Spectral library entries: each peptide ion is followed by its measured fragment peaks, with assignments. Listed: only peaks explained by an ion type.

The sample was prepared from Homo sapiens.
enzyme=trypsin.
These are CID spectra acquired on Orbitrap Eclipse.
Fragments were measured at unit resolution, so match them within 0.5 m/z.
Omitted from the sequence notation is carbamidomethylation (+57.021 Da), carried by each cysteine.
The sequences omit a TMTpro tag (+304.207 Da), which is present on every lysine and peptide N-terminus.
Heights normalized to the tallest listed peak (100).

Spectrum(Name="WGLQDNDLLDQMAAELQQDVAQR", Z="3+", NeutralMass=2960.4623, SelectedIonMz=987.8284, peaks=[
    (303.19, 4, "y2"),
    (374.23, 23, "y3"),
    (375.21, 4, "y3 M+1"),
    (473.34, 9, "y4"),
    (491.29, 10, "b1"),
    (588.34, 22, "y5"),
    (589.35, 6, "y5 M+1"),
    (623.88, 11, "b8^2+"),
    (661.39, 5, "b3"),
    (680.54, 16, "y12^2+"),
    (699.40, 4, "y6-NH3"),
    (716.42, 26, "y6"),
    (717.38, 8, "y6 M+1"),
    (738.07, 9, "b10^2+"),
    (789.45, 7, "b4"),
    (802.13, 11, "y14^2+ or b11^2+"),
    (827.44, 7, "y7-NH3"),
    (844.46, 41, "y7"),
    (845.44, 13, "y7 M+1"),
    (858.63, 9, "y15^2+ or b12-H2O^2+"),
    (867.60, 100, "b12^2+"),
    (903.18, 60, "b13^2+"),
    (938.65, 33, "b14^2+"),
    (957.52, 31, "y8"),
    (958.48, 10, "y8 M+1"),
    (1003.16, 26, "b15^2+"),
    (1050.67, 4, "b16-H2O^2+"),
    (1059.46, 12, "b16^2+"),
    (1086.53, 26, "y9"),
    (1087.55, 12, "y9 M+1"),
    (1123.78, 6, "b17^2+"),
    (1133.46, 7, "b7"),
    (1134.48, 6, "b7 M+1"),
    (1157.57, 20, "y10"),
    (1158.51, 12, "y10 M+1"),
    (1187.57, 14, "b18^2+"),
    (1211.58, 4, "y11-NH3"),
    (1228.61, 14, "y11"),
    (1244.98, 8, "b19^2+"),
    (1246.65, 16, "b8"),
    (1247.65, 7, "b8 M+1"),
    (1295.10, 24, "b20^2+"),
    (1330.35, 23, "b21^2+"),
    (1359.72, 24, "y12 or b9"),
    (1394.40, 8, "b22^2+"),
    (1474.73, 8, "b10"),
    (1475.72, 5, "b10 M+1"),
    (1602.84, 9, "b11 or y14"),
    (1733.82, 13, "b12"),
    (1734.80, 8, "b12 M+1"),
    (1804.89, 9, "b13"),
    (1805.91, 5, "b13 M+1"),
    (1875.88, 8, "b14"),
    (1876.90, 6, "b14 M+1")
])
Match probability: 0.99